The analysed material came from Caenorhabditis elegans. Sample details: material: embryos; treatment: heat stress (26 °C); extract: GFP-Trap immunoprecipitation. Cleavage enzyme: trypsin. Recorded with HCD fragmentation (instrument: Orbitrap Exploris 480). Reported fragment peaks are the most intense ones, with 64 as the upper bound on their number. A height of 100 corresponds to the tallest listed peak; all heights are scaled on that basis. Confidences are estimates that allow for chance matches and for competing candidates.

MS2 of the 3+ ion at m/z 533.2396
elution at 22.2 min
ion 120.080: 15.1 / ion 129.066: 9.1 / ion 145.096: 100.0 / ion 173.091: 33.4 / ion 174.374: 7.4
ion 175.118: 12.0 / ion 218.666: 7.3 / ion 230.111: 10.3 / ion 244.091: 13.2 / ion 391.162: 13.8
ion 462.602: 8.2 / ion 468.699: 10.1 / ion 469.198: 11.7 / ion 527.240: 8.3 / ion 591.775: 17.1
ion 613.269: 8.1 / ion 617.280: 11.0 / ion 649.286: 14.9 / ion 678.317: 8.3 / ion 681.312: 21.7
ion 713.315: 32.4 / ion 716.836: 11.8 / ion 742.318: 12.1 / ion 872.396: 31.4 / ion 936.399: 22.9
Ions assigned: 175.12: y1+ +R; 613.27: y4+ +M[Oxidation]YQ; 742.32: y5+ +E; 936.40: y7+ +GH; 468.70: y7++; 591.78: y9++ +FV; 649.29: y10++ +D; 713.32: y12++ +GA; 173.09: b2+ +TA; 230.11: b3+ +G; 678.32: y5-CH4SO+; 872.40: y7-CH4SO+; 617.28: y10-CH4SO++; 681.31: y12-CH4SO++; 145.10: a2+; 527.24: precursor-H2O+++; 129.07: int(AG); 244.09: int(GAD); 391.16: int(GADF); 120.08: immonium F; 469.20: y7++ 13C
Candidate peptides:
* TAGADFVGHEM[Oxidation]YQR: 99%
Modified residues: oxidation on M11
Formula: C68H100N20O23S
Matched intensity: 92%
Cleavages seen: 8 of 13
Protein's organism: Caenorhabditis elegans
Observed mass: 1596.697 Da
Stretches of unproven order: T1-A2, F6-V7, G8-H9, M11-Q13